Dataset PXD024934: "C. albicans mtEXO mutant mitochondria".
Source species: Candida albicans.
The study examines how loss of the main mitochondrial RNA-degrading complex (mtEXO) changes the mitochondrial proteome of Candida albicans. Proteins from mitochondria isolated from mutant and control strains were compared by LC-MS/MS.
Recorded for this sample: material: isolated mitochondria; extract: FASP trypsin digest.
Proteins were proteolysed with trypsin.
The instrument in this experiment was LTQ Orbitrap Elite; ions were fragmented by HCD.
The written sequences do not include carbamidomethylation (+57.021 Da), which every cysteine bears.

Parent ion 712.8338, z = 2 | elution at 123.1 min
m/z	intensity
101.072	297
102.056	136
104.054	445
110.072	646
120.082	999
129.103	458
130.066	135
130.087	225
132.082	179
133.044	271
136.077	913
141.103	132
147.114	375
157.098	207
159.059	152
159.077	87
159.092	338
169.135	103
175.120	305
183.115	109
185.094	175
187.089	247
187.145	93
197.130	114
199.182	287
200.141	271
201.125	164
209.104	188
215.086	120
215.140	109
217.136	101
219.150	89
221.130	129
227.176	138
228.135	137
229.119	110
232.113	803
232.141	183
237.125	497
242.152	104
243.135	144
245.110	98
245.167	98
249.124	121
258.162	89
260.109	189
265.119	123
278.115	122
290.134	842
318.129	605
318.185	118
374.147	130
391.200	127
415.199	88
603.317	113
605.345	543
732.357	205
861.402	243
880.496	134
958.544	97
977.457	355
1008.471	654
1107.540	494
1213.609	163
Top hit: MWVFEEEIEGR (almost certain, 99%)
PTMs: none
Molecular formula: C64H93N15O20S
Theoretical neutral mass: 1423.6442 Da
Mass error: +6.2 ppm
Bonds covered: 7 of 10
Precursor neutral mass: 1423.653 Da
Peak annotations:
102.056: E immonium
104.054: M immonium
120.082: F immonium
159.092: W immonium
175.120: y(1)
232.141: y(2)
290.134: a(2)
318.129: b(2)
603.317: y(5)
732.357: y(6)
861.402: y(7)
1008.471: y(8)
1107.540: y(9)